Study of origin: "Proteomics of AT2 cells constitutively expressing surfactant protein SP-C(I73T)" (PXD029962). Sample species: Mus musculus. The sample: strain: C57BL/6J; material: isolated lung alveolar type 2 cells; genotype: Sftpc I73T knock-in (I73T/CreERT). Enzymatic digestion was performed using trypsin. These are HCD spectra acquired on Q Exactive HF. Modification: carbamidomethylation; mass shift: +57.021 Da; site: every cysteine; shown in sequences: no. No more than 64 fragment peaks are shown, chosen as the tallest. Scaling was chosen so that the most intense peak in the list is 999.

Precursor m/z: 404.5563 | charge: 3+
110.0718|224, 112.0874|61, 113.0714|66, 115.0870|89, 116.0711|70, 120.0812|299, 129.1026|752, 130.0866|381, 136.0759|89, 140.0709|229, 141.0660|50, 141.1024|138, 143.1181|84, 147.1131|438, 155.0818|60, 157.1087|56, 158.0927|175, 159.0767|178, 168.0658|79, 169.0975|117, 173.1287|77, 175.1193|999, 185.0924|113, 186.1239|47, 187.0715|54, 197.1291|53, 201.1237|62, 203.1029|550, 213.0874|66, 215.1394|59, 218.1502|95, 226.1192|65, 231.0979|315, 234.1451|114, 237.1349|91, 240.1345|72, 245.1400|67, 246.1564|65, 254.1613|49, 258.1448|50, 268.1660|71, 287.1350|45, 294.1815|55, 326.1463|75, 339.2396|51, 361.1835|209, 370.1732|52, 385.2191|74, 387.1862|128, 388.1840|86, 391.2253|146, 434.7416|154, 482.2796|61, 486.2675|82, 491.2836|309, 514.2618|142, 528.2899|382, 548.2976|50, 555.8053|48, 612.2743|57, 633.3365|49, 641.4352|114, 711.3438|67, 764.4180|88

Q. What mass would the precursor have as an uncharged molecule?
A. 1210.647 Da = 3 × (m/z − 1.00728).

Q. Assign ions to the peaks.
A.
* 175.1193 = y1 +R
* 528.2899 = y6
* 391.2253 = y8^2 +PR
* 434.7416 = y9^2 +S
* 491.2836 = y10^2 +L
* 555.8053 = y11^2 +E
* 231.0979 = b2 +TE
* 157.1087 = y1-H2O
* 158.0927 = y1-NH3
* 764.4180 = y8-NH3
* 482.2796 = y10-H2O^2
* 213.0874 = b2-H2O
* 203.1029 = a2
* 226.1192 = int PGA
* 112.0874 = R-NH3 immonium

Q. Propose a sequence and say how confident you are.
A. TELSPRPGAAGR
Est. probability: 0.99